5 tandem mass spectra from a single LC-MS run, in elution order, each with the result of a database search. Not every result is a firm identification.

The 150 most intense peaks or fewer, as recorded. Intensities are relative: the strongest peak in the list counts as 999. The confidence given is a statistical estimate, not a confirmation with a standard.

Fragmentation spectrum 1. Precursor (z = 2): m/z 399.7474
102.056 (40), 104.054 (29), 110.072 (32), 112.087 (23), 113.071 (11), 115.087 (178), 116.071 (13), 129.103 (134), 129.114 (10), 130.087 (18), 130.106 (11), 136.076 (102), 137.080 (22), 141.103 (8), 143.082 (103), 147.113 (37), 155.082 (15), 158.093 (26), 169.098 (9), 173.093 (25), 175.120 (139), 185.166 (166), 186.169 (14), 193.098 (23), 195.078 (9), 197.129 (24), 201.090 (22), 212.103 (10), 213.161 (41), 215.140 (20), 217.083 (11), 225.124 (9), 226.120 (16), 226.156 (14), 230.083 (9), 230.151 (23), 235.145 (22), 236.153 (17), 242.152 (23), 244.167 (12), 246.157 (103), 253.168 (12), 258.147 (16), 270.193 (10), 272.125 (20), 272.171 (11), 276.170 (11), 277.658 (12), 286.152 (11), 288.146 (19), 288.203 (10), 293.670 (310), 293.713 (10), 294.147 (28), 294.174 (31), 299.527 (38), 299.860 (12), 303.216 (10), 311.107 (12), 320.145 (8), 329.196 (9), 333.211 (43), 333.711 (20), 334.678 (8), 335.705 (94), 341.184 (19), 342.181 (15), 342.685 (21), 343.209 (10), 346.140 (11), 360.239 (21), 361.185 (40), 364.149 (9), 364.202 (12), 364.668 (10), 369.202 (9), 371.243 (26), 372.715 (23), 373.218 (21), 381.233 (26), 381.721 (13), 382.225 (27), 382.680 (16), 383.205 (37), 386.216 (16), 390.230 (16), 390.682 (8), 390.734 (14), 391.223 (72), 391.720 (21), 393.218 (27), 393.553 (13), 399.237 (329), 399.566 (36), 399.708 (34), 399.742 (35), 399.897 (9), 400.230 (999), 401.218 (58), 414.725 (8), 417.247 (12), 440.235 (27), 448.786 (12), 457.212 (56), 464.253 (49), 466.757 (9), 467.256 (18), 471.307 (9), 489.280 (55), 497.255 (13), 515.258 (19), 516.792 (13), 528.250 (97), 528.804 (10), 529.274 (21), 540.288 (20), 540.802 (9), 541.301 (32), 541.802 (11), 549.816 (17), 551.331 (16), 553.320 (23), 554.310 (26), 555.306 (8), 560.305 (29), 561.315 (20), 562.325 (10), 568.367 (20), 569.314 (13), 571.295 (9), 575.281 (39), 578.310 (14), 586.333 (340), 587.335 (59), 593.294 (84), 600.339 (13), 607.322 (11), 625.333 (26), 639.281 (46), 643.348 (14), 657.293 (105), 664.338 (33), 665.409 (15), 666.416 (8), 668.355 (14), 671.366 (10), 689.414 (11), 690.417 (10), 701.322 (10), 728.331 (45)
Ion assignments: {"175.120": "y1", "246.157": "y2", "361.185": "y3", "489.280": "y4", "586.333": "y5", "293.670": "y5^2", "213.161": "b2", "158.093": "y1-17", "185.166": "a2", "341.184": "internal PKD", "112.087": "immonium R-17", "129.114": "immonium R", "186.169": "a2 iso1", "294.174": "y5^2 iso1", "587.335": "y5 iso1"}
First choice: LVPKDAR
Confidence: leaning, 70%

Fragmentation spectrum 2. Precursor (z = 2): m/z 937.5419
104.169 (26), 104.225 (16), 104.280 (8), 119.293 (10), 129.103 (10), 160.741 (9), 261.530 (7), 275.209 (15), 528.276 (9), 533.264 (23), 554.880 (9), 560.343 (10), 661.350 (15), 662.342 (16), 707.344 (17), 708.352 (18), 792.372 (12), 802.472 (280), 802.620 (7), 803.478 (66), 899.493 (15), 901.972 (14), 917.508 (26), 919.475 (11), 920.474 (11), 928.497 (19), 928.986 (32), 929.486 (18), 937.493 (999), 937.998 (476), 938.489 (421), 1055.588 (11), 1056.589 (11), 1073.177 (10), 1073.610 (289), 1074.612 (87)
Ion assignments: no assignments
First choice: no reliable match

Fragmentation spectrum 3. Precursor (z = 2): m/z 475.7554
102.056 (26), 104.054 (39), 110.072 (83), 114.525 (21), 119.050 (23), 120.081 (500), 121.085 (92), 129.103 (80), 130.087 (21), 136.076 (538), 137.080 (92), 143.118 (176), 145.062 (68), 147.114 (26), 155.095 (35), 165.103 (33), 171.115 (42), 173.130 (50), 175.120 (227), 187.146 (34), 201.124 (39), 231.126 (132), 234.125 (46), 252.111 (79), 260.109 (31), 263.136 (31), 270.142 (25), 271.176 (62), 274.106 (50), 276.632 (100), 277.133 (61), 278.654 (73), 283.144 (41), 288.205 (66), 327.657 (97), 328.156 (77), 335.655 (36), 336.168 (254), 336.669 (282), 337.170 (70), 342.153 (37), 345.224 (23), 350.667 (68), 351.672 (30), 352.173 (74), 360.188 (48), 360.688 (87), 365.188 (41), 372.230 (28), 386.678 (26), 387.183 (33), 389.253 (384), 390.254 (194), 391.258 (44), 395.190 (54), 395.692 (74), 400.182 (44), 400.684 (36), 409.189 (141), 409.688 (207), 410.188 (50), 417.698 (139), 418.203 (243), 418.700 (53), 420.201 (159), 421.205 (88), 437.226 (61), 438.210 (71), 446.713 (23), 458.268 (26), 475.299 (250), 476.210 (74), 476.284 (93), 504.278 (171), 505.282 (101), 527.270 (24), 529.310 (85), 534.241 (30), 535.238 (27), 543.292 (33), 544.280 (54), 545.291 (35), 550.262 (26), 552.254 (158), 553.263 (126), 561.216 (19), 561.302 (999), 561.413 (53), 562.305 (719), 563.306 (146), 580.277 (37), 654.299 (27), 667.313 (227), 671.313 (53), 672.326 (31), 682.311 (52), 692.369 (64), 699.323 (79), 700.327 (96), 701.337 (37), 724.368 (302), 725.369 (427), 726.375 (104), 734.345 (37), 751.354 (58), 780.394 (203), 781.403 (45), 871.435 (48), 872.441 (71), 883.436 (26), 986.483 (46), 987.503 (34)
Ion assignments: {"147.114": "y1", "365.188": "y3", "580.277": "y5", "667.313": "y6", "780.394": "y7", "171.115": "b2", "129.103": "y1-18", "130.087": "y1-17", "143.118": "a2", "104.054": "immonium M", "781.403": "y7 iso1"}
First choice: GIISNTSMK
Confidence: leaning, 65%
Probable co-eluting peptide: DGKHNFYGDTLR/3 at m/z 474.90, with y1 175.120, y2 288.205, y3 389.253, b4 438.210, y4 504.278, b5 552.254, y5 561.302, b6 699.323, y6 724.368, y7 871.435

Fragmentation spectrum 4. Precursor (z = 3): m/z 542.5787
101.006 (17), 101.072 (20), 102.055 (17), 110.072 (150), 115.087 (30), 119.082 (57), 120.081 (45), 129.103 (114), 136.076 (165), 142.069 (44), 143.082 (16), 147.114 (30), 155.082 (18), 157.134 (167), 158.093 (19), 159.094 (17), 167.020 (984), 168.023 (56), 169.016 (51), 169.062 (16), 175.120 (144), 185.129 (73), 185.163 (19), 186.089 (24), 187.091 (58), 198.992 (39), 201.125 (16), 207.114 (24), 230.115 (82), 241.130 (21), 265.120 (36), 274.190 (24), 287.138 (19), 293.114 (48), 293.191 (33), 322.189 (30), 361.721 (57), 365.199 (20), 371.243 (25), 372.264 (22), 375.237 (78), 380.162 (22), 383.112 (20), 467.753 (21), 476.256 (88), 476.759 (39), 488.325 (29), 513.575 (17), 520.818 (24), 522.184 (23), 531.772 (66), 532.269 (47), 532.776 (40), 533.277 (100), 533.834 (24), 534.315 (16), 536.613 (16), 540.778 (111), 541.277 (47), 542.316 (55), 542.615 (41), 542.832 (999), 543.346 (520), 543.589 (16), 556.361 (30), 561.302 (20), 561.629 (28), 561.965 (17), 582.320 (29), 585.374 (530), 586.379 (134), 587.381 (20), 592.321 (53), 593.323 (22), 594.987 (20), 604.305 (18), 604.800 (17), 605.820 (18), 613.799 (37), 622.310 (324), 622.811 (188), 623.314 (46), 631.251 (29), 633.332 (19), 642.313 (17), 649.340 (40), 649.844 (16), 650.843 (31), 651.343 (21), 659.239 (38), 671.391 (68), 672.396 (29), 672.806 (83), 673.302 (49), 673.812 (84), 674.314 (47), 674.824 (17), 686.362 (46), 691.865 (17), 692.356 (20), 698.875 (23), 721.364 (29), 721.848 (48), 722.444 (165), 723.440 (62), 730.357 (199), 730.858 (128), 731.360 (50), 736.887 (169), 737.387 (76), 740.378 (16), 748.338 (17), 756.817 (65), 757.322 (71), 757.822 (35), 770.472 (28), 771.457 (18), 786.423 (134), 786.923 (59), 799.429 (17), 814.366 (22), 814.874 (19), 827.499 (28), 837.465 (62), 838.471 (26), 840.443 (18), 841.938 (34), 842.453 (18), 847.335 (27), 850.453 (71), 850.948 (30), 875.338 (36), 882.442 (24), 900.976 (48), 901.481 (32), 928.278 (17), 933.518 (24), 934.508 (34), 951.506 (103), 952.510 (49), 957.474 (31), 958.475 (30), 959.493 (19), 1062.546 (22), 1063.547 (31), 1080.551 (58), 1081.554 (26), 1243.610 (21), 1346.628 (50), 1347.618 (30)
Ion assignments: no assignments
First choice: no reliable match

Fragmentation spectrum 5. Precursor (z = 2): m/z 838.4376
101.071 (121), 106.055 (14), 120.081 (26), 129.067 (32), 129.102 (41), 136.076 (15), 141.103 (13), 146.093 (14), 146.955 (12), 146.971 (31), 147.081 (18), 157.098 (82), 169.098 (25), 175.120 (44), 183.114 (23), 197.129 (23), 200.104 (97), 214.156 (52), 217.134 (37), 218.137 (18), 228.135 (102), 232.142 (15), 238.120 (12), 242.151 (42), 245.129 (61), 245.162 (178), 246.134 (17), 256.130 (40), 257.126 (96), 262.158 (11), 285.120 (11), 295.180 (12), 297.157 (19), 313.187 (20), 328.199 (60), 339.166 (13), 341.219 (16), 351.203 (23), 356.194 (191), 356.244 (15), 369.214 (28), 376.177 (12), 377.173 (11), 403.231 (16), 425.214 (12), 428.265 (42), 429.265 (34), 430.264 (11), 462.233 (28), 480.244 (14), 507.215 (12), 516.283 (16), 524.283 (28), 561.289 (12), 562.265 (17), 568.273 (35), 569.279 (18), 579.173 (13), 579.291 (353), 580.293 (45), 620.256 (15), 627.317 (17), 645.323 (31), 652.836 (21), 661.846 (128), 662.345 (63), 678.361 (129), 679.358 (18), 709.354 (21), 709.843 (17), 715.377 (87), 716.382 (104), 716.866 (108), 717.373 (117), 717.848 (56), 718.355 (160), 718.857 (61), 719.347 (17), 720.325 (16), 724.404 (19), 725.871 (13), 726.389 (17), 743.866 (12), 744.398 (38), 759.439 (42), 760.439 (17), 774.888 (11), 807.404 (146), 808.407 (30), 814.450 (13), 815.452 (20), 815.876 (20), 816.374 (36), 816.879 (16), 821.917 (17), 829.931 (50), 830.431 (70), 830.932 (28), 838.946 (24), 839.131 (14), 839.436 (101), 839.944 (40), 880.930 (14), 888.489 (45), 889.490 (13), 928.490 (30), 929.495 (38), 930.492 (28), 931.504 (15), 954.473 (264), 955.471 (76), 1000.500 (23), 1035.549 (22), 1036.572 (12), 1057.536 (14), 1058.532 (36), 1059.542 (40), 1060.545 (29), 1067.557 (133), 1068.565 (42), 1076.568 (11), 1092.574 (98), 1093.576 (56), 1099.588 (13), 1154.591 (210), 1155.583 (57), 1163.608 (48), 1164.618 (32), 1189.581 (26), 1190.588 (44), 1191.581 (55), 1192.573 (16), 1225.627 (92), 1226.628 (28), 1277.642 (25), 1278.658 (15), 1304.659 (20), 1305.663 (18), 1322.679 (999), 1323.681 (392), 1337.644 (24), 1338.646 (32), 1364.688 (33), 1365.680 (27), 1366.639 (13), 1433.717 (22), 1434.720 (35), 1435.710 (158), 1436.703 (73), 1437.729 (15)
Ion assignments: no assignments
First choice: no confident match
Several fragments fit a peptide of similar m/z: QIASNAGFEGSIVVER/2 at m/z 838.94, with y1 175.120, b2 242.151, b3 313.187, y3 403.231, y7 759.439, y9 1035.549, y10 1092.574, y11 1163.608, y12 1277.642, y13 1364.688, y14 1435.710

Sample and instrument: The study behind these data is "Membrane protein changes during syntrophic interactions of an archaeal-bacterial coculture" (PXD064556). Species listed for the study: Nitratidesulfovibrio vulgaris str. Hildenborough and Methanococcus maripaludis S2. Conditions of this sample: material: whole cells; medium: CCMA medium, anaerobic, 37 °C; time: stationary phase. Peptides were generated by digestion with trypsin. These are HCD spectra acquired on Orbitrap Exploris 480.